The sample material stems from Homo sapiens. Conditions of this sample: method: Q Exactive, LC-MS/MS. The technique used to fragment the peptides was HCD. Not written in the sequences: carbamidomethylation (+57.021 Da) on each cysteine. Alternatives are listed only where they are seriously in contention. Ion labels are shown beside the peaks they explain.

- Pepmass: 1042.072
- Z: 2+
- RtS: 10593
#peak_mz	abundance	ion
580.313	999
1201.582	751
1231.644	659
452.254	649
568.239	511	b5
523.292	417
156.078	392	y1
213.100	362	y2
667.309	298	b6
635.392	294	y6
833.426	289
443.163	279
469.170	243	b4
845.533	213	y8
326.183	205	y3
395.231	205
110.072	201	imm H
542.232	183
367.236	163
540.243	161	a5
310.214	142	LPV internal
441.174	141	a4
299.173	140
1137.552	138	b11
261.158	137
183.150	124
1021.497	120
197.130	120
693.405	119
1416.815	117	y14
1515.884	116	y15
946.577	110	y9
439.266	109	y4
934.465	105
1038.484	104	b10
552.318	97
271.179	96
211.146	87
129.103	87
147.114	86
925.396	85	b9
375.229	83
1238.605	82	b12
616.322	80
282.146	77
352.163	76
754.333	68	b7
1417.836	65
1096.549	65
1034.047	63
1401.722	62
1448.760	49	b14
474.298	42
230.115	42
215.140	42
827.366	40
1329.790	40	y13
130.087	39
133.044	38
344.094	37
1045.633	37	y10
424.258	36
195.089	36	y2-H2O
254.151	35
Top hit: SDEHVVSGNLVTPLPVILGH
Certainty: 99%
Other candidates: none
Modified residues: none | Calculated monoisotopic mass: 2082.1110 Da | Intensity explained: 38% | Bonds covered: 13 of 19 | From protein: Alcohol dehydrogenase 1C (ADH1C, P00326) | Organism: Homo sapiens | Precursor neutral mass: 2082.129 Da